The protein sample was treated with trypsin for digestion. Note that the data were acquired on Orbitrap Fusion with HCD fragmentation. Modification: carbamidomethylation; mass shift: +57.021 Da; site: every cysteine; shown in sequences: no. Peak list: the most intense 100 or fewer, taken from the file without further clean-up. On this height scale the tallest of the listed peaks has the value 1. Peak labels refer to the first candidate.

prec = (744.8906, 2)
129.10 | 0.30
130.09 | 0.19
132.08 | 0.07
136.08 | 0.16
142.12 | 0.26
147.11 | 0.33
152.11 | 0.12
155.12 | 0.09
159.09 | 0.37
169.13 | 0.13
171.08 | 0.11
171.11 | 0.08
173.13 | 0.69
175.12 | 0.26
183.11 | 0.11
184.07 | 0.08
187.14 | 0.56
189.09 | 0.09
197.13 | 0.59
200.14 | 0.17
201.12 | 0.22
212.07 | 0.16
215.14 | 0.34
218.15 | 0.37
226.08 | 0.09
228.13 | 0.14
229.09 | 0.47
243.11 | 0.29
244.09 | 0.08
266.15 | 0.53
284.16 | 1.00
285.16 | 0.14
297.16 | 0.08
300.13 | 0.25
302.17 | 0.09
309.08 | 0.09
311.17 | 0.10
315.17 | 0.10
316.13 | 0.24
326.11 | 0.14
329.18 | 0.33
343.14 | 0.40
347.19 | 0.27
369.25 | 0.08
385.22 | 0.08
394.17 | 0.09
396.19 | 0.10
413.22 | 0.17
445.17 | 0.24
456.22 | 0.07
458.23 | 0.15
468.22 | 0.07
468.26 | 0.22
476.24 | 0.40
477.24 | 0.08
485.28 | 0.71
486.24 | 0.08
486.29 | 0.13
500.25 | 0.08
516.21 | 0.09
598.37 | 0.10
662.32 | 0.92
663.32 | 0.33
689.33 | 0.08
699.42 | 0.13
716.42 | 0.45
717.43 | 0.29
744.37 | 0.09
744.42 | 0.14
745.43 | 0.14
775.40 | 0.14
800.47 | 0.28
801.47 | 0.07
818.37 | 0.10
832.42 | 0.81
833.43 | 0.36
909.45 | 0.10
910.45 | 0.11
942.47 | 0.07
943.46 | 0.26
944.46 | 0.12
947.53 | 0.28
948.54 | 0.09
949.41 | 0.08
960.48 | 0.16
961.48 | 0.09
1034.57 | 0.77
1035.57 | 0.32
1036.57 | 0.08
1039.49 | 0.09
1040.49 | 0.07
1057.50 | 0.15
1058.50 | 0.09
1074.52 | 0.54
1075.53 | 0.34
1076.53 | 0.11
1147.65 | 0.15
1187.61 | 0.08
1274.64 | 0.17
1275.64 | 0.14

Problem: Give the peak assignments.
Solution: y1 (147.11); y2 (218.15); y3 (347.19); y4 (476.24); y5 (662.32); y6 (775.40); y7 (832.42); y8 (960.48); y9 (1074.52); y10 (1187.61); y11 (1274.64); b2 (215.14); b3 (302.17); y1-H2O (129.10); y1-NH3 (130.09); y2-H2O (200.14); y2-NH3 (201.12); y3-H2O (329.18); y4-H2O (458.23); y8-H2O (942.47); y8-NH3 (943.46); y9-NH3 (1057.50); b2-H2O (197.13); b3-H2O (284.16); a2 (187.14); internal-TS-H2O (171.08); internal-GI (171.11); internal-TS (189.09); internal-IN (228.13); internal-NQ (243.11); internal-SIN-H2O (297.16); internal-NQG (300.13); internal-SIN (315.17); internal-WE (316.13); internal-INQG (413.22); internal-WEE (445.17); internal-GIWE (486.24); internal-WEEA (516.21); imm W (159.09); b3-H2O M+1 (285.16); y4 M+1 (477.24); y5 M+1 (663.32); y7 M+1 (833.43); y8-NH3 M+1 (944.46); y8 M+1 (961.48); y9-NH3 M+1 (1058.50); y9 M+1 (1075.53); y9 M+2 (1076.53); y11 M+1 (1275.64)

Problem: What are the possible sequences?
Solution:
1) LTSINQGIWEEAK: 99%
Apparently also in the isolation window: NNNISFTTIPVNR (2+), giving y1 (175.12); b2 (229.09); b3 (343.14); b4 (456.22); y4 (485.28); y5 (598.37); y6 (699.42); y7 (800.47); y8 (947.53); y9 (1034.57); y10 (1147.65)